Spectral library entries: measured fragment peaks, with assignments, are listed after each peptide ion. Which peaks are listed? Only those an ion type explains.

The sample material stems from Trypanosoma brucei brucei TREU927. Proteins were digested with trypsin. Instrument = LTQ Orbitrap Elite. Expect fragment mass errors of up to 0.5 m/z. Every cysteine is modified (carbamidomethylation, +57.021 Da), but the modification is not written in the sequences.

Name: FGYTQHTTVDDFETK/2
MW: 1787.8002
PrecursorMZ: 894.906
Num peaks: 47
359.20 10 y3-H2O
524.28 61 y4
579.32 8 b5-H2O
597.23 25 b5
639.35 51 y5
640.34 10 y5 iso1
702.30 7 y12-H2O++
706.40 8 a6
711.39 32 y12++
716.45 14 b6-H2O
734.37 43 b6
735.42 11 b6 iso1
754.28 40 y6
755.35 14 y6 iso1
762.51 7 b13-H2O++
784.07 22 y13-H2O++
793.23 30 y13++
821.62 25 y14++
835.45 28 b7
853.53 21 y7
854.70 12 y7 iso1
885.92 21 p-H2O++
936.40 22 b8
954.48 60 y8
955.57 13 y8 iso1
1017.59 13 b9-H2O
1035.64 14 b9
1037.58 7 y9-H2O
1055.55 90 y9
1056.58 29 y9 iso1
1150.56 45 b10
1151.62 20 b10 iso1
1192.59 100 y10
1193.66 24 y10 iso1
1247.67 8 b11-H2O
1248.68 8 b11-H2O iso1
1265.60 49 b11
1266.62 21 b11 iso1
1394.64 9 b12-H2O
1412.61 10 b12
1413.78 8 b12 iso1
1421.75 7 y12
1523.71 14 b13-H2O
1524.73 10 b13-H2O iso1
1541.81 33 b13
1542.77 17 b13 iso1
1642.85 12 b14
Probability correct: 99%

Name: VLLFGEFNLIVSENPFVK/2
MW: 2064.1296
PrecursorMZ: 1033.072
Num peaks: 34
490.35 29 y4
491.38 7 y4 iso1
587.49 5 y5-NH3
604.39 15 y5
605.41 5 y5 iso1
659.46 7 b6
733.40 15 y6
806.56 6 b7
820.45 100 y7
821.49 38 y7 iso1
870.61 12 y15++
902.56 9 b8-H2O or y8-NH3
903.43 9 b8-NH3
919.58 69 y8
920.60 22 b8
1005.68 5 a9
1015.57 21 b9-H2O or y9-NH3
1129.66 12 b10-NH3
1145.61 17 y10
1146.73 35 b10
1147.69 14 b10 iso1
1228.76 10 b11-NH3
1245.82 37 b11
1246.78 16 b11 iso1
1259.82 18 y11
1260.92 10 y11 iso1
1314.78 5 b12-H2O
1406.88 10 y12
1433.92 8 a13
1461.78 6 b13
1535.85 6 y13
1575.88 9 b14
1576.91 5 b14 iso1
1592.94 14 y14
Probability correct: 99%

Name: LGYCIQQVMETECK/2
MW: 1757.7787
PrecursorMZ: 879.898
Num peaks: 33
307.09 18 y2
418.23 10 y3-H2O
436.14 9 y3
494.16 15 b4
537.21 51 y4
538.21 8 y4 iso1
579.35 17 a5
607.40 16 b5
666.33 41 y5
667.37 8 y5 iso1
713.44 21 y11++
735.37 16 b6
794.82 24 y12++
797.35 100 y6
798.35 19 y6 iso1
896.47 59 y7
897.44 9 y7 iso1
945.52 9 b8-NH3
962.51 27 b8
963.52 13 b8 iso1
1024.47 65 y8
1025.47 22 y8 iso1
1093.60 22 b9
1135.52 32 y9-NH3
1152.53 74 y9
1153.52 34 y9 iso1
1222.68 24 b10
1223.64 12 b10 iso1
1265.58 48 y10
1266.69 13 y10 iso1
1305.61 8 b11-H2O
1425.64 18 y11
1426.66 18 y11 iso1
Probability correct: 99%

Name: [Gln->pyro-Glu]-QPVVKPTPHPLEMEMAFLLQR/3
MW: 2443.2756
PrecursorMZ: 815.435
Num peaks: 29
303.19 10 y2
407.28 18 b4
416.35 19 y3
484.28 13 b9++
529.41 18 y4
589.61 22 b11++
654.15 27 b12++
676.47 44 y5
677.44 11 y5 iso1
719.74 11 b13++
739.69 58 y12++
747.56 46 y6
748.57 25 y6 iso1
784.19 47 b14++
849.64 24 b15++
878.56 30 y7
879.63 21 y7 iso1
955.82 100 y16++
967.61 89 b9
968.66 34 b9 iso1
1007.74 26 y8
1008.63 19 y8 iso1
1019.86 65 y17++
1138.68 30 y9
1139.64 15 y9 iso1
1267.68 30 y10
1268.70 20 y10 iso1
1477.78 22 y12
1478.89 15 y12 iso1
Probability correct: 99%

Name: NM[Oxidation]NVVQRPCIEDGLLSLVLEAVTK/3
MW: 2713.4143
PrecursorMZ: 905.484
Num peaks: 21
547.33 64 y5
614.96 52 b10++
685.43 29 b6-NH3
702.39 22 b6
759.58 51 y7
760.52 28 y7 iso1
818.88 29 y22+++
867.73 47 y23+++
872.51 40 y8
878.49 70 b15++
959.63 85 y9
960.80 48 y9 iso1
978.46 54 b17++
1007.09 37 y18++
1028.48 51 b18++
1072.76 100 y10
1084.90 46 b19++
1121.04 83 y20++
1234.60 58 b22++
1242.86 27 y12
1284.78 38 b23++
Probability correct: 90%